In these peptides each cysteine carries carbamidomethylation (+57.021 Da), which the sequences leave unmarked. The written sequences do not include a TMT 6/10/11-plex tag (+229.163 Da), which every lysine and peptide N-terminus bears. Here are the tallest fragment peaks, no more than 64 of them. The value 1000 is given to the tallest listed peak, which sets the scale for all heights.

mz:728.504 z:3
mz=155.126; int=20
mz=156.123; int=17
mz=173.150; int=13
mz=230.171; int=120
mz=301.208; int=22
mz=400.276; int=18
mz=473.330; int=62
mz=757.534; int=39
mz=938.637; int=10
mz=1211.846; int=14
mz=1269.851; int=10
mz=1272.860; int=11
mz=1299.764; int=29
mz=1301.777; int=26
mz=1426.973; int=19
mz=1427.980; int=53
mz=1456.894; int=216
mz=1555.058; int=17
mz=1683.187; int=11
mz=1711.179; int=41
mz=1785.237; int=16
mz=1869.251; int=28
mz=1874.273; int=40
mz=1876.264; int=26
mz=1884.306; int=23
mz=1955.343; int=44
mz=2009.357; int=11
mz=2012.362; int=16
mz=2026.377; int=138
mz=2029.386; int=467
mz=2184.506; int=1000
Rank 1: AVKPKAAKPK
Match confidence: strong, 90%
Mods: only the fixed ones | Formula: C88[13C]20H188N19[15N]5O21 | Monoisotopic mass: 2182.4904 Da | Bonds covered: 5 of 9 | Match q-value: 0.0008 | Order not shown by the fragments: P4-K5, A6-K8, P9-K10
Fragment assignments:
m/z 473.330: y2 +PK
m/z 1426.973: y7
m/z 301.208: b1 +A
m/z 400.276: b2 +V
m/z 757.534: b3 +K
m/z 1211.846: b5 +PK
m/z 1711.179: b8 +AAK
m/z 1683.187: a8
m/z 230.171: whole tag

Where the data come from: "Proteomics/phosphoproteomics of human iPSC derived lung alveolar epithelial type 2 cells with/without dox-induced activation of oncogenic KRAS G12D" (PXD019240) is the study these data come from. Sample organism: Homo sapiens. Conditions of this sample: strain: iPSC line with NKX2-1 GFP and SFTPC tdTomato reporters; material: iPSC-derived alveolar epithelial type 2 cells; genotype: doxycycline-inducible KRAS G12D in AAVS1; extract: whole proteome; tmt mix: doxycycline vs vehicle. Cleaved with trypsin. The spectra were recorded on Q Exactive HF-X. Note that fragments of known charge are reported as if singly charged.